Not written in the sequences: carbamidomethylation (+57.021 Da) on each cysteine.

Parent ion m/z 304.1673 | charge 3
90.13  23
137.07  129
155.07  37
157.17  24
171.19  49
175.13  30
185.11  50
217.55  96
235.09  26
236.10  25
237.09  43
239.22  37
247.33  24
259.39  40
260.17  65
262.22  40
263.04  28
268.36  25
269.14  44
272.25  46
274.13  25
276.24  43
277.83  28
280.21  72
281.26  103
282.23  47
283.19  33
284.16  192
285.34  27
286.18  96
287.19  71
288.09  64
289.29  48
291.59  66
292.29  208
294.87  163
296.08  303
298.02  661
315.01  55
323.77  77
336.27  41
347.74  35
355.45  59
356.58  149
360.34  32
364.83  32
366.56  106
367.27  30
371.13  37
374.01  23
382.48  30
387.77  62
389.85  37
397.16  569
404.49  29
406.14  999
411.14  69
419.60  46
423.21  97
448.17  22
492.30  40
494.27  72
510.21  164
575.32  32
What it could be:
1) VVHTGDFK[Label:13C(6)15N(2)] | 95%
Error: +0.1 ppm
Explained intensity: 52%
Bond coverage: 5 of 7
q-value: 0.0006
Protein match: Ribonuclease J 1 (rnj1, Q99V09)
Location: 159-166
Taxon: Staphylococcus aureus
Observed mass: 909.480 Da
Order not fixed by the main ion series: T4-G5, D6-F7
Assignments:
- y(1)-H2O, 137.07
- y(1), 155.07
- y(2)-H2O, 284.16
- b(6)-H2O 2+, 296.08
- precursor-H2O 3+, 298.02
- b(3), 336.27
- y(6) 2+, 356.58
- y(7)-H2O 2+, 397.16
- y(7) 2+, 406.14
- b(5), 494.27
- y(5), 575.32

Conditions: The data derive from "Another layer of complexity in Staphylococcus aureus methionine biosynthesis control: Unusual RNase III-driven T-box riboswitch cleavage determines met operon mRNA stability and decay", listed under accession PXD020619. Organism of origin: Staphylococcus aureus subsp. aureus str. Newman. The proteins had been digested by trypsin. Spectra were acquired by CID fragmentation. Fragments were measured at unit resolution, so match them within 0.5 m/z.